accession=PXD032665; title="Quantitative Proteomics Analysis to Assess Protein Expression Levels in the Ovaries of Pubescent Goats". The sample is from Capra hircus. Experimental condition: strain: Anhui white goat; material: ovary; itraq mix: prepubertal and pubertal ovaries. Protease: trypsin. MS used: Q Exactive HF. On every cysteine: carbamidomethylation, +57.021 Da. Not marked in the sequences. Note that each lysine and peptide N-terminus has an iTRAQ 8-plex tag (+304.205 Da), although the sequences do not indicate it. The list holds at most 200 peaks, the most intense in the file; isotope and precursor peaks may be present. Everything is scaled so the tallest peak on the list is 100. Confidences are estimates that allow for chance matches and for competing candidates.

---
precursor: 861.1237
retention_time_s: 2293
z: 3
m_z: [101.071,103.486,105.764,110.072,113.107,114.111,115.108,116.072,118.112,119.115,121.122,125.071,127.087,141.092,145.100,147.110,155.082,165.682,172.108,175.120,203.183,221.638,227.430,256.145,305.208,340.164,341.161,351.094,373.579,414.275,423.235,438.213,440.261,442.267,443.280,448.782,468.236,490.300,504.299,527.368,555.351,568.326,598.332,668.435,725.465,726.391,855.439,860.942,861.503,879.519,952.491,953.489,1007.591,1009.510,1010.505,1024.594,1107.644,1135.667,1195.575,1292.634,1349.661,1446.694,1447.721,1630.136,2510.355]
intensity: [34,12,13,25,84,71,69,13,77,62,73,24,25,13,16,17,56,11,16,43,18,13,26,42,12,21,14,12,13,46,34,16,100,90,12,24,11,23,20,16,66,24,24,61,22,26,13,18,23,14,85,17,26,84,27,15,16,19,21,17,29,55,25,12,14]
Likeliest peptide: HLLGPGQQPGPWGPEQASPPAR
Match confidence: very strong, 99%
Calculated monoisotopic mass: 2580.3504 Da | Mass error: -0.4 ppm | Matched intensity: 79% | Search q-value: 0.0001 | Protein: Tensin-2 (TNS2, A0A452DSA4) | Residues: 1078-1099 | Protein's organism: Capra hircus | Precursor neutral mass: 2580.349 Da | Residues the ladder does not order: P5-G6, A17-S18, P20-A21
Labelled peaks: imm. Q (101.071), imm. H (110.072), tag reporter (113.107), tag reporter (114.111), tag reporter (115.108), tag reporter (118.112), tag reporter (119.115), tag reporter (121.122), internal-GP-CO (127.087), internal-GP (155.082), y3^2+ (172.108), y1 (175.120), b1^2+ (221.638), internal-GPGQ (340.164), internal-GPW (341.161), a1 (414.275), y4-NH3 (423.235), internal-PGPW (438.213), y4 (440.261), b1 (442.267), y9-NH3^2+ (468.236), b7^2+ (504.299), a2 (527.368), b2 (555.351), b8^2+ (568.326), y6 (598.332), b3 (668.435), b4 (725.465), y7 (726.391), y8 (855.439), b6 (879.519), y9 (952.491), y9 13C (953.489), b7 (1007.591), y10 (1009.510), y10 13C (1010.505), b8 (1135.667), y11 (1195.575), y12 (1292.634), y13 (1349.661), y14 (1446.694)